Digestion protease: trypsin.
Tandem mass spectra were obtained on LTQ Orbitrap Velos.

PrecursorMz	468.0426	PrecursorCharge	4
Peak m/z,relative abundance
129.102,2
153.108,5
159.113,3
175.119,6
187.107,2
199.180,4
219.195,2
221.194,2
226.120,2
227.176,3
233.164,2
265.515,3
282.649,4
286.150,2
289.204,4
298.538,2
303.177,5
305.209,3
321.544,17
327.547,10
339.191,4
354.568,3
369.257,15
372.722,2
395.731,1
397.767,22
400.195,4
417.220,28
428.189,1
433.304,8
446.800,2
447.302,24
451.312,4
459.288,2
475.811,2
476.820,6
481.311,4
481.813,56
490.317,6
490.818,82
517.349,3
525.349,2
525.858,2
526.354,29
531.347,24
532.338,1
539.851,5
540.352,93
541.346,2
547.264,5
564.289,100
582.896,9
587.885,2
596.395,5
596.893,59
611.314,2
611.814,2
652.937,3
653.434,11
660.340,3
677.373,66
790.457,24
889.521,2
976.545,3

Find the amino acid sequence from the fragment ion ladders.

At charge 4+, a precursor m/z of 468.0426 gives a neutral mass of 1868.141 Da.

With water plus a proton (19.018) as the starting point, the y ladder from the C-terminus reads:
y1 175.119: +156.101 = R
y2 303.177: +128.058 = Q
y3 417.220: +114.043 = N
y4 564.289: +147.069 = F
y5 677.373: +113.084 = L/I
y6 790.457: +113.084 = L/I
y7 889.521: +99.064 = V
y8 976.545: +87.024 = S
End of the y ladder to MH+: 892.60 = a gap (could be K(+304.21) + R, after taking off the terminal +304.21, in either order)

Together the steps give {892.60}SVLLFNQR, with each open stretch written as its mass. I and L are not distinguished.

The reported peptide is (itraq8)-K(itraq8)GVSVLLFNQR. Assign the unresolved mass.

892.60 = (itraq8)-K(itraq8)GV (calculated 892.596)
The peptide's calculated mass is 1868.146 Da.

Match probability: 0.99
Explained peaks: 175.119: y1+, 303.177: y2+, 417.220: y3+, 564.289: y4+, 282.649: y4++, 677.373: y5+, 339.191: y5++, 790.457: y6+, 395.731: y6++, 889.521: y7+, 976.545: y8+, 369.257: b1++, 397.767: b2++, 447.302: b3++, 490.818: b4++, 540.352: b5++, 596.893: b6++, 653.434: b7++, 286.150: y2-NH3+, 400.195: y3-NH3+, 547.264: y4-NH3+, 660.340: y5-NH3+, 481.813: b4-H2O++, 531.347: b5-H2O++, 587.885: b6-H2O++, 159.113: int. VS-CO, 187.107: int. VS, 199.180: int. LL-CO, 227.176: int. LL, 305.209: cleaved tag